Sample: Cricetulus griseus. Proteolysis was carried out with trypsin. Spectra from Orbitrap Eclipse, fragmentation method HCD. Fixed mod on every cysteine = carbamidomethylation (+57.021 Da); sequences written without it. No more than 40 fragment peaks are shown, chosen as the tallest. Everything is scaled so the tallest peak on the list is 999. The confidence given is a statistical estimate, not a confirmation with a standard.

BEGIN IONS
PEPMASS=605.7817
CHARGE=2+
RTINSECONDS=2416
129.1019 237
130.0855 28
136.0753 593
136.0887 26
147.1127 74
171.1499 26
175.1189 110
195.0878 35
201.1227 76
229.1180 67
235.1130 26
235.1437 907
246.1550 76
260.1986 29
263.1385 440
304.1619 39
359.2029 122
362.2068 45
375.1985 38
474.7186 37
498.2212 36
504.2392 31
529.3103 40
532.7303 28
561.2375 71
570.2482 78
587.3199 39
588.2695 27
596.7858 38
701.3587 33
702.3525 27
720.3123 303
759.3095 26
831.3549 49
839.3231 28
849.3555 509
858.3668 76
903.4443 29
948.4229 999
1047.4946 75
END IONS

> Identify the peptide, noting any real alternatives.
YVVEDTEEAR
How sure: 99%

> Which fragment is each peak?
136.0753 is imm. Y, 175.1189 is y1, 201.1227 is int(VE-CO), 229.1180 is int(VE), 235.1437 is a2, 246.1550 is y2, 263.1385 is b2, 362.2068 is b3, 375.1985 is y3, 474.7186 is y8^2, 504.2392 is y4, 588.2695 is b5-H2O, 720.3123 is y6, 831.3549 is y7-H2O, 849.3555 is y7, 948.4229 is y8, 1047.4946 is y9